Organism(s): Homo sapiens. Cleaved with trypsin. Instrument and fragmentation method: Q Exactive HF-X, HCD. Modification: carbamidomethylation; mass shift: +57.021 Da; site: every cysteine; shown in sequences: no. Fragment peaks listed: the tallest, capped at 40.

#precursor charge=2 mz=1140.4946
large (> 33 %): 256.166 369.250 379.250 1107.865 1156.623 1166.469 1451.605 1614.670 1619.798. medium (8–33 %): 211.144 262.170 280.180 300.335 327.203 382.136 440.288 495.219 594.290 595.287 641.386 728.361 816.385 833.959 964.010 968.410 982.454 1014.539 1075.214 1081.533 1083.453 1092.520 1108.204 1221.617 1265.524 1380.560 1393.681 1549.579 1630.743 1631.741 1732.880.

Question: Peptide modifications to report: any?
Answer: Yes, the peptide bears phosphorylation on T11 and a SILAC label on K20.

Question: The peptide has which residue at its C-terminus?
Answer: That is lysine (K).

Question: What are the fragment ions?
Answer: 256.166 [b3] | 262.170 [y2-H2O] | 280.180 [y2] | 369.250 [b4] | 440.288 [b5] | 595.287 [y5] | 968.410 [y8] | 1166.469 [y10-H3PO4] | 1265.524 [y11-H3PO4] | 1380.560 [y12-H3PO4] | 1451.605 [y13-H3PO4] | 1549.579 [y13] | 1614.670 [y14-H3PO4]

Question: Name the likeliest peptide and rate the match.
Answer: AALLAQYADVT(ph)DEEDEADEK(+4)
Estimated confidence: 99%
Next best: none

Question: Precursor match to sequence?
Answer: +3.4 ppm, based on a calculated m/z of 1140.4907.

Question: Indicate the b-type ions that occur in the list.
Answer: b3, b4 and b5.

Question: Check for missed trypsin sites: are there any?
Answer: Missed cleavages: none.